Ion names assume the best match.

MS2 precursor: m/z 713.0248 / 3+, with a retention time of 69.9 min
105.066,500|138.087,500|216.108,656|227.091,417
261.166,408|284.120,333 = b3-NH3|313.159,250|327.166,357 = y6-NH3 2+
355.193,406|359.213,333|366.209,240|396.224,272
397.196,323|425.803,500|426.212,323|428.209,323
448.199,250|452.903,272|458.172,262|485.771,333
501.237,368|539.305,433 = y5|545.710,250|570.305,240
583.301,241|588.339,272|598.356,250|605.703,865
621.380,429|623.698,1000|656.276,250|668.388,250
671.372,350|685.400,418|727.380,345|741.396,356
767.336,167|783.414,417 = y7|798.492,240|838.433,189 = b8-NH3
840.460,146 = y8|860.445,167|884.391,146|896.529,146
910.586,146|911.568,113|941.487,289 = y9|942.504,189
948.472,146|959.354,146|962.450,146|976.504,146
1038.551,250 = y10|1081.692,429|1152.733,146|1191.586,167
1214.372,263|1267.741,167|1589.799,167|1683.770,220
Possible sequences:
* ATQNLVEVEDPTGLMGGIHR (prob. 90%)
Modified residues: none
Monoisotopic mass: 2136.0634 Da
Neutral mass: 2136.053 Da

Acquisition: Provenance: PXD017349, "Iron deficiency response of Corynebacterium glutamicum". The biological material was derived from Corynebacterium glutamicum ATCC 13032. Cells disrupted by bead beating; soluble proteins digested in solution with trypsin; ultrafiltered through a 10 kDa filter; nanoLC-MS/MS shotgun (DDA) and SWATH-MS on a TripleTOF 6600. The sample: strain: ATCC 13032; genotype: wild type; material: cells; medium: glucose minimal medium; time: late exponential phase; treatment: regular iron; dose: 36 µM iron. The enzyme used for digestion was trypsin. MS instrument: TripleTOF 6600.